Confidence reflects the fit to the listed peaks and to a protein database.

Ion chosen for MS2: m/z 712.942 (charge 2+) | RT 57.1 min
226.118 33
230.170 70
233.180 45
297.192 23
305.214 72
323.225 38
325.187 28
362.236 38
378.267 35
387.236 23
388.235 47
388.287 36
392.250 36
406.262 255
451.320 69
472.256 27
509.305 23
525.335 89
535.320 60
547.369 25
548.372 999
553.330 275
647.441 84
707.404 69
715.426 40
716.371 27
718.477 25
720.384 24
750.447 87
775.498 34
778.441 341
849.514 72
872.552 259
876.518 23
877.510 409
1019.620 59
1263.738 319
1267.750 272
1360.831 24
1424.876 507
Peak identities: 226.12 = internal PGA, 305.21 = cleaved tag, 325.19 = internal PGAV, 378.27 = a1, 406.26 = b1, 451.32 = y1, 525.34 = a2, 535.32 = b2-H2O, 548.37 = y2, 553.33 = b2, 647.44 = y3, 707.40 = b4, 718.48 = y4, 750.45 = a5, 775.50 = y5, 778.44 = b5, 849.51 = a6, 872.55 = y6, 877.51 = b6, 1019.62 = y7, 1424.88 = precursor
Likeliest peptide: [TMTpro]-TFPGAVPK[TMTpro]
Probability correct: 0.99
Formula: C55[13C]14H111N11[15N]4O16 | From protein: Lysosome-associated membrane glycoprotein 2 (Lamp2, P17046)

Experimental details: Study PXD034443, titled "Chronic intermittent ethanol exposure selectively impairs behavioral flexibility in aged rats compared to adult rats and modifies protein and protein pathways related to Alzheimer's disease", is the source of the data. The sample was prepared from Rattus norvegicus. Sample conditions: material: hippocampus; time: aged (70 weeks old at start); tmt mix: ethanol gavage and water gavage rats; fraction: 15. Proteins were proteolysed with trypsin. Data were collected on Q Exactive HF.